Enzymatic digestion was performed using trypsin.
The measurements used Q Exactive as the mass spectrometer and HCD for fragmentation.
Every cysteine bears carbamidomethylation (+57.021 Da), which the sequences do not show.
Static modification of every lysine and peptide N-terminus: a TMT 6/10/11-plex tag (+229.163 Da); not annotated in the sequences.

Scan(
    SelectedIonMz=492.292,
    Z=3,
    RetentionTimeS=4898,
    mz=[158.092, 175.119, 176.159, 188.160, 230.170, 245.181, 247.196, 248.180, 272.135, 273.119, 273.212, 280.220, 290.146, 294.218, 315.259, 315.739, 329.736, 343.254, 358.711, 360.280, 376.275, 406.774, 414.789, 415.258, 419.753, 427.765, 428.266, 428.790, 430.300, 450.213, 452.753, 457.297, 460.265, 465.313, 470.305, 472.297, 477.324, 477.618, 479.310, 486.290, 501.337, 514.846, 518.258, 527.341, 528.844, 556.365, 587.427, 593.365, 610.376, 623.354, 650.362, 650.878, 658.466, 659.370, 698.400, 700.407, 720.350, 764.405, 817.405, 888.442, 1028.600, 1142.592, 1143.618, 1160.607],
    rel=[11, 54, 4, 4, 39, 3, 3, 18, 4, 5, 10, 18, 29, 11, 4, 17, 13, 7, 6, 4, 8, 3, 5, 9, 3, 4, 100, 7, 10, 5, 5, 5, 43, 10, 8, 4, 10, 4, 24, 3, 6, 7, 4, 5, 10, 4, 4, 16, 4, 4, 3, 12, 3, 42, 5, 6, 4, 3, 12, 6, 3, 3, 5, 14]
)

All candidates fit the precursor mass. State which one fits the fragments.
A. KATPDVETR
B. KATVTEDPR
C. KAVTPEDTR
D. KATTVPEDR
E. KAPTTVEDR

E
Matched b and y fragment ions: 9 for A, 8 for B, 8 for C, 11 for D and 15 for E.

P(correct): 0.99
Explained peaks:
mz,ion
175.119,y1
290.146,y2
518.258,y4
720.350,y6
817.405,y7
888.442,y8
587.427,b1
294.218,b1++
658.466,b2
329.736,b2++
428.790,b4++
479.310,b5++
528.844,b6++
593.365,b7++
650.878,b8++
158.092,y1-NH3
272.135,y2-H2O
273.119,y2-NH3
470.305,b5-H2O++
486.290,precursor-H2O+++
230.170,intact tag